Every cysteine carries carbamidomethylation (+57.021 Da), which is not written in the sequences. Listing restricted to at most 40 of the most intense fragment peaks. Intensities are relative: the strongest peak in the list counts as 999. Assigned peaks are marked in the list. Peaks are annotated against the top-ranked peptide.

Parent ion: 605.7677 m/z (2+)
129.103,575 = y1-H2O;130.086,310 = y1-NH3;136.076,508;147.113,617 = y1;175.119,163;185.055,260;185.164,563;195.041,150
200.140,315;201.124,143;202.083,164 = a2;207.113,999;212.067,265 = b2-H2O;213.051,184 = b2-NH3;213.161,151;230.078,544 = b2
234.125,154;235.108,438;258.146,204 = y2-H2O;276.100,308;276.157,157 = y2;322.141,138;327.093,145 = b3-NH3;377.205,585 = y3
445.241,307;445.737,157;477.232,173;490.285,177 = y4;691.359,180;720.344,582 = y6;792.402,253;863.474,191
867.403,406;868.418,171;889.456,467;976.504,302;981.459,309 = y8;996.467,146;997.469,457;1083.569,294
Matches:
- DNNFDDITEK	confident
Mods: none
Elemental formula: C50H75N13O22
Precursor mass error: +4.9 ppm
Matched intensity: 38%
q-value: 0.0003
Order not shown by the fragments: D1-N2, N3-F4

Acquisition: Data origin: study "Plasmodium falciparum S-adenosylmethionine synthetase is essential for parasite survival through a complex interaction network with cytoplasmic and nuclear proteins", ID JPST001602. Conditions of this sample: organism: Plasmodium falciparum; strain: NF54; extract: streptavidin pull-down of biotinylated proteins; method: nanoLC-MS/MS Orbitrap Exploris 480 DDA positive mode. Protein cleavage by trypsin. Peptides were fragmented with HCD.